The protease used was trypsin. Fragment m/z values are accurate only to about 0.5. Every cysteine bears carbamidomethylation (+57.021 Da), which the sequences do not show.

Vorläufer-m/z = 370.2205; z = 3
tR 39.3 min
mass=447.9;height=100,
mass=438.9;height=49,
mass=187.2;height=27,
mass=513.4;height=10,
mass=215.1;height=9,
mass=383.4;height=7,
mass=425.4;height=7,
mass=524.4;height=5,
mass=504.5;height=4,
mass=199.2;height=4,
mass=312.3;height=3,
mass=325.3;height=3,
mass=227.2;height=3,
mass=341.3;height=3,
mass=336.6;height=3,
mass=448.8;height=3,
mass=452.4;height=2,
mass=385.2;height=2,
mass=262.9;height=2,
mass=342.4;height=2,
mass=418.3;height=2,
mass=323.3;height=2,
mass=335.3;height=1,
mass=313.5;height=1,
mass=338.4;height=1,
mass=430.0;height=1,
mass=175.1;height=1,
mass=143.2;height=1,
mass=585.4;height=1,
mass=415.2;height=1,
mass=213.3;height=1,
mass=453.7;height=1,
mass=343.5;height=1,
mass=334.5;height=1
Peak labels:
| m/z | ion |
|---|---|
| 312.3 | y(2) +HR |
| 425.4 | y(3) +I |
| 524.4 | y(4) +V |
| 383.4 | y(7)++ +AGL |
| 447.9 | y(8)++ +E |
| 504.5 | y(9)++ +I |
| 215.1 | b(2) +TI |
| 438.9 | y(8)-H2O++ |
| 187.2 | a(2) |
Proposed sequence: TIEAGLVIHR
Chance of being right: 99%
PTMs: none | Chemical formula: C49H85N15O14 | Explained intensity: 80% | Bond coverage: 6 of 9 | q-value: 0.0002 | Residues the ladder does not order: A4-L6, H9-R10